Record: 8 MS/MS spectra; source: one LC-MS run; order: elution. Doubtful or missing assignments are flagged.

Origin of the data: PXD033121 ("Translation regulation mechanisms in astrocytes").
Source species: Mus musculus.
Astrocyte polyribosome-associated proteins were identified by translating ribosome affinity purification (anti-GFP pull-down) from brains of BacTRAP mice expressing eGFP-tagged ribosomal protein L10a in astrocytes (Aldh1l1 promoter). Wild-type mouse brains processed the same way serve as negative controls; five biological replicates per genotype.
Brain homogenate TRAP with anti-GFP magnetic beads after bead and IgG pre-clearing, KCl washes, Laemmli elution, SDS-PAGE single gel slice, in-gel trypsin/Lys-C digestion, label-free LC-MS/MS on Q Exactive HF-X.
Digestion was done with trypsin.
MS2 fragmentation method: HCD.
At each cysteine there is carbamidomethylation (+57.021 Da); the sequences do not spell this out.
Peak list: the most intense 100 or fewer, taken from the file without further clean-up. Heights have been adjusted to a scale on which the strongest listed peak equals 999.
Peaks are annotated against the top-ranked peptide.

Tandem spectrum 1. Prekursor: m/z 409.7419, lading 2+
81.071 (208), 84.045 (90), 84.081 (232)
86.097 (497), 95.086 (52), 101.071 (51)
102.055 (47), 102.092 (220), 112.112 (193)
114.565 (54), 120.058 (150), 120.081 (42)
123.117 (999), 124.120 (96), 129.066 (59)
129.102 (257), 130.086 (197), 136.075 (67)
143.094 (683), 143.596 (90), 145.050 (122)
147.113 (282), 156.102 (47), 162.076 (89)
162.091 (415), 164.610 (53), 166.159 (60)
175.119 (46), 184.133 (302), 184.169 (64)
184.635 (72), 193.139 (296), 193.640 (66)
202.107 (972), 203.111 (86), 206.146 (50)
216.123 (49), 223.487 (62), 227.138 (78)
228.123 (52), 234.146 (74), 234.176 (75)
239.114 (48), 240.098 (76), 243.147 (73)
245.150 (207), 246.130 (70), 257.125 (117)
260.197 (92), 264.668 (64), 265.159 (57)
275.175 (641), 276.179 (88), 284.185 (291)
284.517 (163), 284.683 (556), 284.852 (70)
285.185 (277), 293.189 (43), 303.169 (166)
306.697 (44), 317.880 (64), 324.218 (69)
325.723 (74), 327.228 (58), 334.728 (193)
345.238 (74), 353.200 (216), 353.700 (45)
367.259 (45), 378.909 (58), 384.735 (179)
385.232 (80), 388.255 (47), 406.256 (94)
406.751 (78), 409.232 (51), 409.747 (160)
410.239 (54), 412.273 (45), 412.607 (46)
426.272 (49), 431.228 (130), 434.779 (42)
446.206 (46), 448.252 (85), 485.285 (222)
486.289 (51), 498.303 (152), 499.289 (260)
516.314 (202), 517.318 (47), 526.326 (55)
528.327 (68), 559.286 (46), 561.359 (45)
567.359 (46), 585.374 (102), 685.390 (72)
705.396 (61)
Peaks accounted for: 147.113 y1, 260.197 y2, 388.255 y3, 516.314 y5, 303.169 b2, 431.228 b4, 559.286 b5, 129.102 y1-H2O, 130.086 y1-NH3, 499.289 y5-NH3, 112.112 a1, 275.175 a2, 257.125 int GAQ, 84.045 Imm-Q-NH3, 84.081 Imm-K-NH3, 86.097 Imm-L/I, 101.071 Imm-Q, 136.075 Imm-Y, 276.179 a2 isotope, 517.318 y5 isotope
Possible identities:
1. [+26.0157]-LYGAQIK (confidence 0.60)

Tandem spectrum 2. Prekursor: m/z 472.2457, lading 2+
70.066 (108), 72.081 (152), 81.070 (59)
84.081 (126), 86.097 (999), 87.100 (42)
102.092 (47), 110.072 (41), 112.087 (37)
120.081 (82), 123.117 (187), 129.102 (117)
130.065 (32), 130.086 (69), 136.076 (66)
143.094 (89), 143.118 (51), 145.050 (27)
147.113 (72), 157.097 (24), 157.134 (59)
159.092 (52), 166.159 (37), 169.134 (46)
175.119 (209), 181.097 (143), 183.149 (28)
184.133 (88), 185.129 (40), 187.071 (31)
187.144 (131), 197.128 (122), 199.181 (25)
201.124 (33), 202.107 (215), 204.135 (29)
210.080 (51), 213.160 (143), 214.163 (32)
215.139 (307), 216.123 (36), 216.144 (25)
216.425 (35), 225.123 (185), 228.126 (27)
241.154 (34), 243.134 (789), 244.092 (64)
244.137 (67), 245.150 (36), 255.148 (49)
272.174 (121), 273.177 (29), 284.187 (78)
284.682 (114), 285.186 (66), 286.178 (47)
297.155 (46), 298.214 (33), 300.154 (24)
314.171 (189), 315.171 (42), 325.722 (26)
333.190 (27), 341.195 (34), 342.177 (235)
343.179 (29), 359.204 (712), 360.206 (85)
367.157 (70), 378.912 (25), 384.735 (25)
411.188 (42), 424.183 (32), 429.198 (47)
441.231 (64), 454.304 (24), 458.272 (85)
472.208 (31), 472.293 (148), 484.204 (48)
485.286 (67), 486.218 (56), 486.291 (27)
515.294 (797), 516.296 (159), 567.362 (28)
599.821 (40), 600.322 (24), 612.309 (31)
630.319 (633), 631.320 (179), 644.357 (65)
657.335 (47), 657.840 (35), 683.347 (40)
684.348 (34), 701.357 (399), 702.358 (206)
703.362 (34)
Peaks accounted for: 175.119 y1, 359.204 y3, 458.272 y4, 515.294 y5, 630.319 y6, 701.357 y7, 243.134 b2, 314.171 b3, 429.198 b4, 486.218 b5, 341.195 y3-H2O, 342.177 y3-NH3, 612.309 y6-H2O, 683.347 y7-H2O, 225.123 b2-H2O, 411.188 b4-H2O, 215.139 a2, 286.178 a3, 129.102 int GV-CO, 157.097 int GV, 157.134 int LA-CO, 169.134 int VP-CO, 185.129 int LA, 187.071 int AD, 197.128 int VP, 244.092 int ADG, 300.154 int LAD, 70.066 Imm-P, 72.081 Imm-V, 86.097 Imm-L/I, 112.087 Imm-R-NH3, 87.100 Imm-L/I isotope, 216.144 a2 isotope, 244.137 b2 isotope, 343.179 y3-NH3 isotope, 360.206 y3 isotope, 516.296 y5 isotope, 631.320 y6 isotope, 684.348 y7-H2O isotope, 702.358 y7 isotope, 703.362 y7 2nd isotope
Possible identities:
1. [+27.9949]-TLADGVPSR (confidence 0.80)
2. T[+27.9949]LADGVPSR (confidence 0.10)

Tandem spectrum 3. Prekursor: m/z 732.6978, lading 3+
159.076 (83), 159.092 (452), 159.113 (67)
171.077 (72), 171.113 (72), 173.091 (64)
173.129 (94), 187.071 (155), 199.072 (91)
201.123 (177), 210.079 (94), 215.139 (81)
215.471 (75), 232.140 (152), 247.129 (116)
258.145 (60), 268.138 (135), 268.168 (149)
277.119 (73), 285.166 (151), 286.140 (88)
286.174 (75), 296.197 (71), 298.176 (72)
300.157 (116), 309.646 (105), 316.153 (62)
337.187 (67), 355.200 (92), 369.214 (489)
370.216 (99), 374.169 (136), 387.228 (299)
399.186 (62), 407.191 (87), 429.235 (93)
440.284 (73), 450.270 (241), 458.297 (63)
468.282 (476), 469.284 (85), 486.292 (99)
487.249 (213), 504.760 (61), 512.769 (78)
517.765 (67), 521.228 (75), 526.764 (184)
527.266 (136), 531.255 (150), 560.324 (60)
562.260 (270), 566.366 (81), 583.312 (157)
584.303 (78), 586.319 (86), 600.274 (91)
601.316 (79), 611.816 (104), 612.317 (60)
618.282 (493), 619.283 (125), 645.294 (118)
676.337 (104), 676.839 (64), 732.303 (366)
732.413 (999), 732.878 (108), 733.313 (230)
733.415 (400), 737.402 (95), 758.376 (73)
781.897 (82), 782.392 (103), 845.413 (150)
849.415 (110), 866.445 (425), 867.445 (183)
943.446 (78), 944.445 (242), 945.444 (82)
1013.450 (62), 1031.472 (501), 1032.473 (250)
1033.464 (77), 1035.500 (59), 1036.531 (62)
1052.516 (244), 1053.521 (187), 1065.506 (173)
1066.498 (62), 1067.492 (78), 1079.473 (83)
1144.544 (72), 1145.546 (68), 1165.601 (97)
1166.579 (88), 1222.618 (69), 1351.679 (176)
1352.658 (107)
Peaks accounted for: -
Possible identities: no confident match

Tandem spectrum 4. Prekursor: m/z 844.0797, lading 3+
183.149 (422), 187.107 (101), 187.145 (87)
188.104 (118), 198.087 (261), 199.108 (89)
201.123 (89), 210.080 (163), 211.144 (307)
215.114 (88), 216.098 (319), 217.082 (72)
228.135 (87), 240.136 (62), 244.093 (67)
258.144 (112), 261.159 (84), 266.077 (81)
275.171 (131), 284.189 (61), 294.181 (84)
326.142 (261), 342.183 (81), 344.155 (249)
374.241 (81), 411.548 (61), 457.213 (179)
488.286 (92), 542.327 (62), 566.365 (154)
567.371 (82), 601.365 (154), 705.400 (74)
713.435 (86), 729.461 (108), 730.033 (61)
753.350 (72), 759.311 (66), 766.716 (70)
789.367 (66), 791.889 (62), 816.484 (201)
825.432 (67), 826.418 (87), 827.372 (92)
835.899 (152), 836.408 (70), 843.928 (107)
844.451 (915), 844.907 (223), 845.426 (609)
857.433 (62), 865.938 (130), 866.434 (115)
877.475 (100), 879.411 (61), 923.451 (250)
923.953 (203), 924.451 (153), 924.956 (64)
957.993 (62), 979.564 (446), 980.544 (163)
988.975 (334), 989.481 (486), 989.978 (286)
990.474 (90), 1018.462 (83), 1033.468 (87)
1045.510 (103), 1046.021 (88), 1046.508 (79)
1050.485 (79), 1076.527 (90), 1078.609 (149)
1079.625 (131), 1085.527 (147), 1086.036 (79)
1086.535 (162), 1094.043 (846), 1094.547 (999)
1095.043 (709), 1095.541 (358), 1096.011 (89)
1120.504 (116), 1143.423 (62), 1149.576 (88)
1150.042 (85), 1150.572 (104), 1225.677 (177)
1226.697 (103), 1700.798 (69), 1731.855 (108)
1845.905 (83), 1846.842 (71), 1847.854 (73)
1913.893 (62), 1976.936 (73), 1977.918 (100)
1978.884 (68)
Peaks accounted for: 275.171 y2, 374.241 y3, 488.286 y4, 601.365 y5, 729.461 y6, 816.484 y7, 979.564 y8, 1078.609 y9, 1225.677 y10, 865.938 y15²⁺, 1845.905 y16, 923.451 y16²⁺, 1976.936 y17, 988.975 y17²⁺, 1045.510 y18²⁺, 1094.043 y19²⁺, 216.098 b2, 344.155 b3, 258.144 y2-NH3, 857.433 y15-NH3²⁺, 1085.527 y19-NH3²⁺, 198.087 b2-H2O, 326.142 b3-H2O, 188.104 a2, 183.149 int PI-CO, 211.144 int PI, 217.082 int DT, 228.135 int LN, 342.183 int PIM, 457.213 int PIMD, 866.434 y15²⁺ isotope, 923.953 y16²⁺ isotope, 924.451 y16²⁺ 2nd isotope, 924.956 y16²⁺ 3rd isotope, 989.481 y17²⁺ isotope, 989.978 y17²⁺ 2nd isotope, 990.474 y17²⁺ 3rd isotope, 1086.036 y19-NH3²⁺ isotope, 1086.535 y19-NH3²⁺ 2nd isotope, 1094.547 y19²⁺ isotope, 1095.043 y19²⁺ 2nd isotope, 1095.541 y19²⁺ 3rd isotope
Possible identities:
1. NTQPIMDTD[-18.0106]GSYFVYSKLNVQK (confidence 0.35)
2. NTQPIMDT[-18.0106]DGSYFVYSKLNVQK (confidence 0.30)
3. NTQPIMDTDGS[-18.0106]YFVYSKLNVQK (confidence 0.15)

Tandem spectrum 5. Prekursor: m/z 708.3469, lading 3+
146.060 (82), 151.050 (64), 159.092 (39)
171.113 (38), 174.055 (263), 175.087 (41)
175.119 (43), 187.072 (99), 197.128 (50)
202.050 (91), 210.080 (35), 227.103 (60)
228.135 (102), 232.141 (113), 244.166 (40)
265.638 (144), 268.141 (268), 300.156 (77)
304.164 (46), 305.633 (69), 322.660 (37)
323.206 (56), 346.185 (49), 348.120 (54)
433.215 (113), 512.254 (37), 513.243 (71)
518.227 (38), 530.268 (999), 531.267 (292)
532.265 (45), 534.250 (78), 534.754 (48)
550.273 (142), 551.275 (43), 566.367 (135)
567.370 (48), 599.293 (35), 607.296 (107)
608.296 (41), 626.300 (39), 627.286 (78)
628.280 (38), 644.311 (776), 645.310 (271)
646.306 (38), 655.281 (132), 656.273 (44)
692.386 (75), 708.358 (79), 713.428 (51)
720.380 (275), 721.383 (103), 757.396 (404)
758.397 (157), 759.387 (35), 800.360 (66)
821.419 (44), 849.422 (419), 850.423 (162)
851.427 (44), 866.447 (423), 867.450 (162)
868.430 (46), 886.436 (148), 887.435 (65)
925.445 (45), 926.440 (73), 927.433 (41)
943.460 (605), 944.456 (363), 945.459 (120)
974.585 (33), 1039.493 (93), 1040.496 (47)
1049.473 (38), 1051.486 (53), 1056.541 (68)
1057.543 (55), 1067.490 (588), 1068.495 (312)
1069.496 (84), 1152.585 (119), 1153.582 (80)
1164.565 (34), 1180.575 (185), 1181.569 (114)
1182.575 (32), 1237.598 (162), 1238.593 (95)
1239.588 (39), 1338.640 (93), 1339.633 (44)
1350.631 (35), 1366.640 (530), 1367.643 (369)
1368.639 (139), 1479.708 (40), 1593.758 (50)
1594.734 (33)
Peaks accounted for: -
Possible identities: none found

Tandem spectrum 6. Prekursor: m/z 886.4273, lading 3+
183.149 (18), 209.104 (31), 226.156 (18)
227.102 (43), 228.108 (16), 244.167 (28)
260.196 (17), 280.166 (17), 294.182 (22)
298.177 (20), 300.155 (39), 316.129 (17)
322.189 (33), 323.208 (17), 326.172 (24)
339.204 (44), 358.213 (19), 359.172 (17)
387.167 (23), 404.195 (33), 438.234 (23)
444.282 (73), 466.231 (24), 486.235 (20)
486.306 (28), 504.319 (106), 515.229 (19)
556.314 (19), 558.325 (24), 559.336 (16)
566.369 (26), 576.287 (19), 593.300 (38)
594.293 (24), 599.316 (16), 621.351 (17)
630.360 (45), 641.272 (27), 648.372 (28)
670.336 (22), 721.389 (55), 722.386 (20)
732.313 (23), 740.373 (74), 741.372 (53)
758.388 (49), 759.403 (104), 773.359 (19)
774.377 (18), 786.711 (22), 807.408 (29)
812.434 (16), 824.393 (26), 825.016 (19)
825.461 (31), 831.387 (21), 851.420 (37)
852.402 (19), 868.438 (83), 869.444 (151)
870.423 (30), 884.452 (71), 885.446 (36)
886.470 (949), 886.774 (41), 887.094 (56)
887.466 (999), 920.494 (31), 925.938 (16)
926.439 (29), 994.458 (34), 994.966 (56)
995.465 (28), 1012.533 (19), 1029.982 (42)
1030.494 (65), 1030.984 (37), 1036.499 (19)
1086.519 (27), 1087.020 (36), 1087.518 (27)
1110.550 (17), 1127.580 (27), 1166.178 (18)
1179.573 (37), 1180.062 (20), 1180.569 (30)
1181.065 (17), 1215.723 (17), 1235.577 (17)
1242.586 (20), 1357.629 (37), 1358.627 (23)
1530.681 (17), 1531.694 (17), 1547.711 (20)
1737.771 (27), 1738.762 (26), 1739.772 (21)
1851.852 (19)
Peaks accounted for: 260.196 y2, 444.282 y4, 558.325 y5, 721.389 y6, 1737.771 y13, 925.938 y14²⁺, 994.458 y15²⁺, 1029.982 y16²⁺, 1086.519 y17²⁺, 1179.573 y18²⁺, 786.711 y18³⁺, 300.155 b3, 486.235 b4, 599.316 b5, 807.408 b7, 920.494 b8, 1235.577 y19-NH3²⁺, 722.386 y6 isotope, 926.439 y14²⁺ isotope, 994.966 y15²⁺ isotope, 995.465 y15²⁺ 2nd isotope, 1087.020 y17²⁺ isotope, 1087.518 y17²⁺ 2nd isotope, 1738.762 y13 isotope, 1739.772 y13 2nd isotope
Possible identities:
1. GLEWLAHIYWDDDKRYNPSLK and a potassium ion in place of a proton (+37.956 Da), position not fixed by the fragments (confidence 0.90)

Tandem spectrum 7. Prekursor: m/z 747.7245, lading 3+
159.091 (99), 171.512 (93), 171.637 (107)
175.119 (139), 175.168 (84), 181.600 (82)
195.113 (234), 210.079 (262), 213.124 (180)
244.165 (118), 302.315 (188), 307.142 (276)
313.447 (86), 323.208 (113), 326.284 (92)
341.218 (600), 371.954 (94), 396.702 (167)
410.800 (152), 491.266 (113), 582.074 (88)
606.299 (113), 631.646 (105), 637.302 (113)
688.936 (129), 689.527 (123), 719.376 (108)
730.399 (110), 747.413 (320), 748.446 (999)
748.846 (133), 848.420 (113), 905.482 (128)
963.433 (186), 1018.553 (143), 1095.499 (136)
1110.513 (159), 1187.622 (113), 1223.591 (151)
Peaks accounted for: 307.142 y2, 491.266 y4, 606.299 y5, 719.376 y6, 848.420 y7, 963.433 y8, 1110.513 y9, 1223.591 y10, 213.124 b2, 396.702 b8²⁺, 905.482 b9, 1018.553 b10, 195.113 b2-H2O
Possible identities:
1. [+42.0106]-LGANSGLHIIIFDEIDAICK (confidence 0.85)

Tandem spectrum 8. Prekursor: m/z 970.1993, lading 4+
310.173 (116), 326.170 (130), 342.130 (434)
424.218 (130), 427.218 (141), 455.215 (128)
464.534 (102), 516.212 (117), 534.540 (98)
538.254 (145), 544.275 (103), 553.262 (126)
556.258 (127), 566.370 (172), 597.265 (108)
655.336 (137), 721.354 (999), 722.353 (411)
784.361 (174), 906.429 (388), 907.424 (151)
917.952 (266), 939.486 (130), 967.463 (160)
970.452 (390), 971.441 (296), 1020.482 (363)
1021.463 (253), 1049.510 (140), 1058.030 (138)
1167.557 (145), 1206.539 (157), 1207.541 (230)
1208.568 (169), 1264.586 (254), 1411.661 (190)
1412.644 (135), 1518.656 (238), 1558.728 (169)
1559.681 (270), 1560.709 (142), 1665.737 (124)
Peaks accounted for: 310.173 y2, 424.218 y3, 553.262 y4, 721.354 y6, 906.429 y8, 1020.482 y9, 1206.539 y10, 326.170 b3-NH3, 342.130 int PED, 455.215 int PEDI, 556.258 int PEDIT, 722.353 y6 isotope, 907.424 y8 isotope, 1207.541 y10 isotope
Possible identities:
1. DKVSLTCM[+15.9949]ITDFFPEDITVEWQWNGQPAENYK (confidence 0.40)
2. DKVSLTCM[+15.9949]ITNFFPEDITVEWQWN[+0.9840]GQPAENYK (confidence 0.15)